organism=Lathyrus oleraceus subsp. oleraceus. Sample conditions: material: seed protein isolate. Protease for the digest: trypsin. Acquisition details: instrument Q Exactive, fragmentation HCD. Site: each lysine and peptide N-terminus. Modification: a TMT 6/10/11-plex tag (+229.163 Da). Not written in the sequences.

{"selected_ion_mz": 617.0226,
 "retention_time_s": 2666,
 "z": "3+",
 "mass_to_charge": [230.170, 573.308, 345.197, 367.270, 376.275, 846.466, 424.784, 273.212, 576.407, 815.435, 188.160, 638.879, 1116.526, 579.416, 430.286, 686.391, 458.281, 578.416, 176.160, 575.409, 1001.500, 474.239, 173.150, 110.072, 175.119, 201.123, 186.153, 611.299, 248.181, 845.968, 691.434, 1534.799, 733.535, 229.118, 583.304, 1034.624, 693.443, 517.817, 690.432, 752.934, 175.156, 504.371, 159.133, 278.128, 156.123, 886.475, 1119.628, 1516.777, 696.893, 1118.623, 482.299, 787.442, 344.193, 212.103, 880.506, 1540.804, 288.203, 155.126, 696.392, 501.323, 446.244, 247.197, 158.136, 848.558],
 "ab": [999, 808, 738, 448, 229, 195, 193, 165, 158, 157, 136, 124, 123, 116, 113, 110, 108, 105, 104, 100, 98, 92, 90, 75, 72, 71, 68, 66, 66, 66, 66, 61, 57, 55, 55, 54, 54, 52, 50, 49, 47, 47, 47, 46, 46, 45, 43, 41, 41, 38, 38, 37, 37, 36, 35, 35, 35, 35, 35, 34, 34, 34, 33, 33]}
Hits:
1. DIDIEADDKK, 75%
Labelled peaks:
ion	m/z
y1	376.275
y2	733.535
y2++	367.270
y3	848.558
y3++	424.784
y4++	482.299
y5	1034.624
y5++	517.817
y7++	638.879
y8++	696.392
y9++	752.934
b1	345.197
b2	458.281
b3	573.308
b4	686.391
b5	815.435
b6	886.475
b7	1001.500
b8	1116.526
a2	430.286
a5	787.442
ID-CO internal	201.123
ID internal	229.118
cleaved tag	230.170
y8++ iso1	696.893